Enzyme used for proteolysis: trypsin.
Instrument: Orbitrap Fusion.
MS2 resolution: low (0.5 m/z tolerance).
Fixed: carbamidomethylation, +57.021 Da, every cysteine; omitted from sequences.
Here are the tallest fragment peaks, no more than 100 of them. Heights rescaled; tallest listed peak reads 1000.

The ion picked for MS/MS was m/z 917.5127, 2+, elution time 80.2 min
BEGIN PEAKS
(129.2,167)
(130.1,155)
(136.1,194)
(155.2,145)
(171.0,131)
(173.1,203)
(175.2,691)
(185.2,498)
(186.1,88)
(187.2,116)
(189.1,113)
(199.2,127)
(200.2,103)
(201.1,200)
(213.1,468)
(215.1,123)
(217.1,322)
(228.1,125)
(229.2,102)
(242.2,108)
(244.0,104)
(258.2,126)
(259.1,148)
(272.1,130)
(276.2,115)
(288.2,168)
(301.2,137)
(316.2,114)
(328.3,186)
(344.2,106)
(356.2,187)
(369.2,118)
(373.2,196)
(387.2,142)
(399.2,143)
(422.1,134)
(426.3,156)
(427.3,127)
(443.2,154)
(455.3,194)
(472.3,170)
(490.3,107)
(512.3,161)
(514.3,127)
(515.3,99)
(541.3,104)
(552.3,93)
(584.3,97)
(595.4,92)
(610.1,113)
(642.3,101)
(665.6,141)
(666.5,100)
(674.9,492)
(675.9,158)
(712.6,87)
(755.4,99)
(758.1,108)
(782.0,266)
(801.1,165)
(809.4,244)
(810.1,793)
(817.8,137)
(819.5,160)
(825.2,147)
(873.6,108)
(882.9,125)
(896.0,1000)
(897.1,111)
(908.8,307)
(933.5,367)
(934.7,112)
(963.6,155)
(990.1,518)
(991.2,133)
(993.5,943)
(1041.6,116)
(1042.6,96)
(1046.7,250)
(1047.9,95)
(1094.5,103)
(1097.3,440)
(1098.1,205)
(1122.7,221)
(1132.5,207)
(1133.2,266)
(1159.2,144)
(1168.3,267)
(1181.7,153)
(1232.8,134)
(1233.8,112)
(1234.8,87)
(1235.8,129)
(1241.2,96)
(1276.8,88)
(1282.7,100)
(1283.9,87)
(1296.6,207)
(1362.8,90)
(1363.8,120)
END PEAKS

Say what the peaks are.
- 175.2: y1
- 217.1: b2
- 908.8: parent-H2O²⁺
- 373.2: b3
- 136.1: imm(Y)
- 455.3: b4-NH3
- 356.2: b3-NH3
- 472.3: b4
- 963.6: y8
- 199.2: b2-H2O
- 258.2: y2-H2O
- 1041.6: b10
- 276.2: y2
- 189.1: a2
- 1282.7: b12
- 1042.6: b10 M+1
- 552.3: y4
- 1362.8: y12
- 1283.9: b12 M+1

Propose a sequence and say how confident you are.
#1 TDRVQLASGILQLYTR (prob. 0.99)